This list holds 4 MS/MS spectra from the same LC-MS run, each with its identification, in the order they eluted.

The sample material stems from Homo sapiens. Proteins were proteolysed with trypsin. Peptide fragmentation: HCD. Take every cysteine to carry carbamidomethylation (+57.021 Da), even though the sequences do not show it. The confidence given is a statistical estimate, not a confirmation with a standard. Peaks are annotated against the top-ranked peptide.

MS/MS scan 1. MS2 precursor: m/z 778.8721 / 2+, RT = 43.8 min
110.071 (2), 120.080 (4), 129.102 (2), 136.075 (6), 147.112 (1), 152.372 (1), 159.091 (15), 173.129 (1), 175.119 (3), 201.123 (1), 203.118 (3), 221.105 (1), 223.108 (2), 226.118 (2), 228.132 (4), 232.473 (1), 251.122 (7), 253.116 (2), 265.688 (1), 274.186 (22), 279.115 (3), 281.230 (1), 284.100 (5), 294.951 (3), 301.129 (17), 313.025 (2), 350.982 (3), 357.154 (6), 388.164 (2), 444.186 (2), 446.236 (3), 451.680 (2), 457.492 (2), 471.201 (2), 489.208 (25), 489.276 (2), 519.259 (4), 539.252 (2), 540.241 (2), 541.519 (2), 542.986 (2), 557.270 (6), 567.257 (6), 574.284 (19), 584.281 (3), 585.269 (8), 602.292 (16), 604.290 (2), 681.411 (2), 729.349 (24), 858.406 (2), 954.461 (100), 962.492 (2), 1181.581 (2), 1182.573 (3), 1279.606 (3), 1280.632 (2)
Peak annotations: y9 at 954.46, b4 at 489.21, y7 at 729.35, y2 at 274.19, internal WN at 301.13, b5 at 602.29, imm. W at 159.09, b5-17 at 585.27, y5-18 at 557.27, b3-18 at 357.15, internal NI at 228.13, b5-18 at 584.28, y4 at 446.24, y1 at 175.12, y11 at 1181.58, b4-18 at 471.20, internal PQ at 226.12
Peptide call: TSWNIPQPGEGDVR picked at isotope +1 (prob. 0.85)
Bonds covered: 7 of 13
Observed mass: 1555.730 Da (M+1 peak)

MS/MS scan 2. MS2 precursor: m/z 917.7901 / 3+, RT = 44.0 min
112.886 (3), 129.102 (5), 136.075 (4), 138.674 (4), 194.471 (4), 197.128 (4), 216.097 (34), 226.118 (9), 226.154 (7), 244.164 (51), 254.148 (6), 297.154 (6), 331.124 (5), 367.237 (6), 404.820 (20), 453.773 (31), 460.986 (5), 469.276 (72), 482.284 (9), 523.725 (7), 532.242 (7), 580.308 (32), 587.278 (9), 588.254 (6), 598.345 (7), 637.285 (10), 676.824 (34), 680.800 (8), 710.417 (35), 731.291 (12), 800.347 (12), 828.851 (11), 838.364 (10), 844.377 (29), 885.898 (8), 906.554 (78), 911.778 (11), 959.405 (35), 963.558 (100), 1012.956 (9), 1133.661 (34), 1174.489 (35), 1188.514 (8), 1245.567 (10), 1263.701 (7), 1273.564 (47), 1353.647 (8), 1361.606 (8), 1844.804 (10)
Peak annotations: y9 at 963.56, y4 at 469.28, y2 at 244.16, b11 at 1273.56, b10 at 1174.49, b8 at 959.41, y6 at 710.42, y11 at 1133.66, internal SQ at 216.10, y5-17 at 580.31, y8^2+ at 453.77, b7 at 844.38, b6 at 731.29, b14-18^2+ at 800.35, precursor-17^3+ at 911.78, b15-18^2+ at 828.85, b17 at 1844.80, a11 at 1245.57, b11^2+ at 637.29, internal QP at 226.12, y9^2+ at 482.28, b16-17^2+ at 885.90, b12^2+ at 680.80, b9^2+ at 523.73, y2-18 at 226.15, internal GPV at 254.15, internal DSQ at 331.12, y1-18 at 129.10, internal PV at 197.13
Peptide call: TREDNDLDSQVSQEGLGPVLQPQPK picked at isotope +1 (prob. 0.90)
Bonds covered: 13 of 24
Observed mass: 2750.348 Da (M+1 peak)

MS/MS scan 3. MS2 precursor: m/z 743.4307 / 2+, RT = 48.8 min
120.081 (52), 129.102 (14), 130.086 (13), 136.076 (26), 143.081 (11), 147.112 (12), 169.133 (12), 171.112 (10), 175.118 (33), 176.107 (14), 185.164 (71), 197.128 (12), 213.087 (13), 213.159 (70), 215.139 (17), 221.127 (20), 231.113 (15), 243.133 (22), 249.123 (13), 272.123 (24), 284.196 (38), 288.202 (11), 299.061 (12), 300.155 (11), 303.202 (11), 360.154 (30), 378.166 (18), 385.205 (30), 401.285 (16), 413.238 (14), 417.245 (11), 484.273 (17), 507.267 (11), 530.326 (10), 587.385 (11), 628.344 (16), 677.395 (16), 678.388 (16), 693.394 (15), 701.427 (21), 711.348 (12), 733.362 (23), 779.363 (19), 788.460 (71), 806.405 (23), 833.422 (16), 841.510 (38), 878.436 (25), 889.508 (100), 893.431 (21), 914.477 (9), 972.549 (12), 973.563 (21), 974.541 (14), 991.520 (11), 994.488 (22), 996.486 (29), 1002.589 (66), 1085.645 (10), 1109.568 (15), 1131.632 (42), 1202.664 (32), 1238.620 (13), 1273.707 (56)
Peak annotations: y8 at 889.51, a2 at 185.16, y7 at 788.46, b2 at 213.16, y9 at 1002.59, y12 at 1273.71, y10 at 1131.63, b3 at 284.20, y1 at 175.12, y11 at 1202.66, internal AAEL at 385.21, internal AAE at 272.12, internal EL at 243.13, y6 at 701.43, b5 at 484.27, internal LT at 215.14, y3 at 401.29, internal LT-18 at 197.13, y5 at 587.39, y2 at 288.20, internal AA at 143.08, internal VA at 171.11
Peptide call: LVAAELTSNSVLIR (prob. 0.99)
Bonds covered: 11 of 13
Observed mass: 1484.847 Da

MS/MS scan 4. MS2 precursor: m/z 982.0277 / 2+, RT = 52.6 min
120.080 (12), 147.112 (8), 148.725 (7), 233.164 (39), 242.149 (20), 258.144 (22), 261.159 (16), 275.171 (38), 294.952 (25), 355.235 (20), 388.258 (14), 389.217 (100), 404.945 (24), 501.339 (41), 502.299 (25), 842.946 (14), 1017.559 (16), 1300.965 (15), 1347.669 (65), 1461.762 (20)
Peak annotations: b3 at 389.22, y12 at 1347.67, y4 at 501.34, a2 at 233.16, y2 at 275.17, b4 at 502.30, y2-17 at 258.14, internal IQL at 355.24, internal IQ at 242.15, y9 at 1017.56, b2 at 261.16, y15-17^2+ at 842.95, y3 at 388.26, imm. F at 120.08, y1 at 147.11
Peptide call: FIQLLSDQSDQSVLIQK picked at isotope +1 (prob. 0.90)
Bonds covered: 9 of 16
Observed mass: 1962.041 Da (M+1 peak)